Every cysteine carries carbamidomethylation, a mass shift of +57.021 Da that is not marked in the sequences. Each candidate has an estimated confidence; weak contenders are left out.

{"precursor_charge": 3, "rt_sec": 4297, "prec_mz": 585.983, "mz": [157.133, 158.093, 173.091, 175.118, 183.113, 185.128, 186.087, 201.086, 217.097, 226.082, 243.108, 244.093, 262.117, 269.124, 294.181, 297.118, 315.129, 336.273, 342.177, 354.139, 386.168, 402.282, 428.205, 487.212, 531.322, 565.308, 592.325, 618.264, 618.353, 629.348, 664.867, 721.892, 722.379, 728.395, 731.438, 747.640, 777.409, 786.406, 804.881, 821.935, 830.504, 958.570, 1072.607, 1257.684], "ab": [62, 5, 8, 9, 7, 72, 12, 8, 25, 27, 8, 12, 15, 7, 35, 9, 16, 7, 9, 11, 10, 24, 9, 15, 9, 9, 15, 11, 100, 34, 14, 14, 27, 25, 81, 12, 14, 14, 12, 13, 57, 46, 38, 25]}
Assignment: IAENAGQNGAVISERVK
How sure: very high, 99%
Not ruled out: none
Elemental formula: C73H126N24O26
Bonds covered: 12 of 16
Measured neutral mass: 1754.927 Da
Assignments: 618.353 (y5+); 731.438 (y6+); 185.128 (b2+); 157.133 (a2+); 830.504 (y7+); 958.570 (y9+); 1072.607 (y10+); 629.348 (y12++); 226.082 (int(EN-H2O)); 1257.684 (y12+); 402.282 (y3+); 315.129 (int(AEN)); 592.325 (y11-NH3++); 664.867 (y13++); 786.406 (y15++); 777.409 (y15-H2O++); 721.892 (y14++); 821.935 (y16++); 186.087 (int(NA)); 244.093 (int(EN)); 386.168 (int(AENA)); 297.118 (int(AEN-H2O)); 342.177 (int(NGAV)); 531.322 (y4+); 243.108 (int(QN)); 201.086 (int(AE)); 173.091 (int(AE-CO)); 158.093 (int(NA-CO))

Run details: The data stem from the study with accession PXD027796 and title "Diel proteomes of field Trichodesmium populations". The sample: organism: Trichodesmium; material: colonies of mixed morphology; setting: open ocean surface, subtropical Atlantic; extract: SDS protein extract, tryptic digest. The enzyme used for digestion was trypsin. Run on Q Exactive HF.